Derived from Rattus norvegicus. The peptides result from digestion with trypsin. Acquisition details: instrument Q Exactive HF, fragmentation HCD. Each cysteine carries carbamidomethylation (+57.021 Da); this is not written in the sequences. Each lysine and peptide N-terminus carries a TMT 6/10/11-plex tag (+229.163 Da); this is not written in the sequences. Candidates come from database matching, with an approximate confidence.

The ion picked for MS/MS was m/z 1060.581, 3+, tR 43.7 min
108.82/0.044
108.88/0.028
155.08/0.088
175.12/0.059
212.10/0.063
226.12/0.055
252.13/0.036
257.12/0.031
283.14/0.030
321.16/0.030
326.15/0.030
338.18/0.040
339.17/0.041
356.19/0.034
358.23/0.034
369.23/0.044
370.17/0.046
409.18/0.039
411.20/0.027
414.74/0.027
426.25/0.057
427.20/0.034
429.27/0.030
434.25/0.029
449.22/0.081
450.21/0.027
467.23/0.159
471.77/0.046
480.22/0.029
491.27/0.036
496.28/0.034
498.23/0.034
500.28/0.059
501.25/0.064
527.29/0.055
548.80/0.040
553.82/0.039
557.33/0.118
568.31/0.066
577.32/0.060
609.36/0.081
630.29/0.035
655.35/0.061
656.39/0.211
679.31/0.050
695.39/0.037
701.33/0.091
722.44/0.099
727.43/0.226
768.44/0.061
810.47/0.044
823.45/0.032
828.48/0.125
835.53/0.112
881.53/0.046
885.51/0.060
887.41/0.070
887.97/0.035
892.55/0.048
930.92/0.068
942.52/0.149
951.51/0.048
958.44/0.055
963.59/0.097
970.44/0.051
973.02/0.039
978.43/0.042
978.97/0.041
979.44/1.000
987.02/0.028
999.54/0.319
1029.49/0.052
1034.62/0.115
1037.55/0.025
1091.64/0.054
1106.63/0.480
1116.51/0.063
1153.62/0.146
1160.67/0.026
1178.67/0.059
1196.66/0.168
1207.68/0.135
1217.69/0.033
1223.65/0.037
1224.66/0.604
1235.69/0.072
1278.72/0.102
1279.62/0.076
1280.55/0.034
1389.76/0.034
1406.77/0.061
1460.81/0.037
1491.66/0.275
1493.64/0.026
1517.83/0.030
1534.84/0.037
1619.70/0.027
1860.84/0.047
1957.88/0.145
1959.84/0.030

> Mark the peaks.
175.12 y1; 369.23 y3; 426.25 y4; 527.29 y5; 655.35 y6; 768.44 y7; 881.53 y8; 1106.63 y11; 553.82 y11^2; 1207.68 y12; 1278.72 y13; 1406.77 y14; 1534.84 y15; 973.02 y20^2; 496.28 b2; 609.36 b3; 722.44 b4; 835.53 b5; 892.55 b6; 963.59 b7; 1034.62 b8; 1091.64 b9; 1178.67 b10; 1235.69 b11; 1389.76 b13; 695.39 b13^2; 1460.81 b14; 1517.83 b15; 823.45 b16^2; 951.51 b18^2; 987.02 b19^2; 1037.55 b20^2; 1160.67 b10-18; 1217.69 b11-18; 212.10 internal-GPG; 226.12 internal-PGA; 252.13 internal-GPP; 257.12 internal-AGQ; 283.14 internal-GPGA; 411.20 internal-PGAGQ

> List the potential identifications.
HELLLGAAGSGPGAGQQQATPGALLQTGPPR
Certainty: 0.99